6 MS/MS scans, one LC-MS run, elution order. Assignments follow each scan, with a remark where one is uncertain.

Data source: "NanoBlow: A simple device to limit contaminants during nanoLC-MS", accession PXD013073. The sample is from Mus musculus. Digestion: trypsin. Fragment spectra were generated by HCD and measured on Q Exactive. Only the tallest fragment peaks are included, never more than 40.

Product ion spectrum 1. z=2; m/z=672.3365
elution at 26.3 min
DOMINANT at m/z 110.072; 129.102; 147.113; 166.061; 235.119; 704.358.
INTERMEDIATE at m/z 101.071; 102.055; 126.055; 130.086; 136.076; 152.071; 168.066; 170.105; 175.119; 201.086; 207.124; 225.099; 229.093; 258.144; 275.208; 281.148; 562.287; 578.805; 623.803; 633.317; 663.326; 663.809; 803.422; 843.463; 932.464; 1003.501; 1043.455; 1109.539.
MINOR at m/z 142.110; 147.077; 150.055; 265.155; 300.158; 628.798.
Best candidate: not identified

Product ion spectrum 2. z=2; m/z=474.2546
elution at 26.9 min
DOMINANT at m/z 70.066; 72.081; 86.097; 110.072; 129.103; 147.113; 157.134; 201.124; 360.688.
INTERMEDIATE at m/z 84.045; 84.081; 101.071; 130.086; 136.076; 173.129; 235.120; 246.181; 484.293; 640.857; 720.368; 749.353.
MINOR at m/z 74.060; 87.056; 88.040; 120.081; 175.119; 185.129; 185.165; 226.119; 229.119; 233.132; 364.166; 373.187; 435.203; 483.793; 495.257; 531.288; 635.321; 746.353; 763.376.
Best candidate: ALQSLAC[Carbamidomethyl]GK
Confidence in the match: 0.99
Peak labels: 84.05 -> immonium Q-NH3, 84.08 -> immonium K-NH3, 86.10 -> immonium L/I, 101.07 -> immonium Q, 129.10 -> y1-H2O, 130.09 -> y1-NH3, 147.11 -> y1, 157.13 -> a2, 185.13 -> b2, 364.17 -> y3, 373.19 -> y7-H2O^2+, 435.20 -> y4, 635.32 -> y6, 746.35 -> y7-NH3, 763.38 -> y7

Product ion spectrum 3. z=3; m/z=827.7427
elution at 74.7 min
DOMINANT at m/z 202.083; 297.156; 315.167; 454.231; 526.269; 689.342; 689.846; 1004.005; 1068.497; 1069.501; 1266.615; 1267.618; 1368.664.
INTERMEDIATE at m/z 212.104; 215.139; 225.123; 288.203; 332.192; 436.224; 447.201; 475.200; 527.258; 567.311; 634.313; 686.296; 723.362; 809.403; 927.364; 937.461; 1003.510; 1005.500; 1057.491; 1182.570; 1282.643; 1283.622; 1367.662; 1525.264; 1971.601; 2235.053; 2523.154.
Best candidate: NSLC[Carbamidomethyl]PSGGNILTPLLQQDC[Carbamidomethyl]HQ[Deamidated]K
Confidence in the match: 0.40
Also possible: NSLC[Carbamidomethyl]PSGGNILTPLLQQ[Deamidated]DC[Carbamidomethyl]HQK - 0.35; NSLC[Carbamidomethyl]PSGGNILTPLLQ[Deamidated]QDC[Carbamidomethyl]HQK - 0.05
Peak labels (best match): 202.08 -> b2, 297.16 -> b3-H2O, 315.17 -> b3, 447.20 -> a4, 475.20 -> b4, 526.27 -> int PSGGNI, 634.31 -> y10^2+, 927.36 -> y7-NH3, 1004.01 -> y18^2+, 1057.49 -> y8, 1267.62 -> y10, 1368.66 -> y11

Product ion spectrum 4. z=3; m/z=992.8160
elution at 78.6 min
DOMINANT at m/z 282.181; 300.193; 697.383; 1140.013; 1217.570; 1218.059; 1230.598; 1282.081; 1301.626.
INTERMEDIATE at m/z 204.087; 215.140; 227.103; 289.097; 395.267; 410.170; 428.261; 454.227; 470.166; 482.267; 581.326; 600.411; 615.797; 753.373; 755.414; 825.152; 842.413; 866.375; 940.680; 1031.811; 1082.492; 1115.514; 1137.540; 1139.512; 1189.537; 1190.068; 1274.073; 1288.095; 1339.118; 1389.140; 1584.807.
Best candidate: VVTIEGVDSNMC[Carbamidomethyl]C[Carbamidomethyl]GTHVSN[Deamidated]LSDLQVIK
Confidence in the match: 0.25
Also possible: VVTIEGVDSN[Deamidated]MC[Carbamidomethyl]C[Carbamidomethyl]GTHVSNLSDLQVIK - 0.25
Peak labels (best match): 282.18 -> b3-H2O, 300.19 -> b3, 395.27 -> b4-H2O, 581.33 -> b6-H2O, 600.41 -> y5, 1082.49 -> y19^2+, 1140.01 -> y20^2+, 1189.54 -> y21^2+, 1218.06 -> y22^2+, 1274.07 -> y23-NH3^2+, 1339.12 -> y24^2+

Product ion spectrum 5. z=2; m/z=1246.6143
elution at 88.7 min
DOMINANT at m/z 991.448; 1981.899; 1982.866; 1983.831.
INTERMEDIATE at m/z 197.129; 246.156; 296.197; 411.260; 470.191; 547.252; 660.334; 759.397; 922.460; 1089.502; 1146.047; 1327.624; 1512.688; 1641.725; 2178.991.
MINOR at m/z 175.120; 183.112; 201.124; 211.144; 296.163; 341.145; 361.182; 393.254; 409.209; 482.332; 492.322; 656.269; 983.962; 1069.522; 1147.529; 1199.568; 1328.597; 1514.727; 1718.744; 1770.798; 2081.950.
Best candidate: VTLPVPDQEGQEEFYVLGEDAR via the M+1 peak
Confidence in the match: 0.90
Peak labels: 175.12 -> y1, 183.11 -> b2-H2O, 197.13 -> int PV, 201.12 -> b2, 211.14 -> int LP, 246.16 -> y2, 296.20 -> b3-H2O, 341.15 -> int PDQ, 361.18 -> y3, 393.25 -> b4-H2O, 409.21 -> int PVPD, 411.26 -> b4, 470.19 -> int PDQE, 492.32 -> b5-H2O, 547.25 -> y5, 660.33 -> y6, 759.40 -> y7, 922.46 -> y8, 991.45 -> y17^2+, 1069.52 -> y9, 1089.50 -> y19^2+, 1146.05 -> y20^2+, 1327.62 -> y11, 1512.69 -> y13, 1641.73 -> y14, 1981.90 -> y17

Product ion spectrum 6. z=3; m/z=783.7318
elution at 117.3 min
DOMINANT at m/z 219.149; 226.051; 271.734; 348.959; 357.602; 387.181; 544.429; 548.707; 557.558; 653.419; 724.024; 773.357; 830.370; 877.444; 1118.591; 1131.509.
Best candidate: VFGLNTLMEIVTEAGPGSGEGNR via the M+1 peak
Confidence in the match: 0.60
Peak labels: 219.15 -> a2, 387.18 -> y8^2+, 773.36 -> y8, 830.37 -> y9, 1118.59 -> b10, 1131.51 -> y12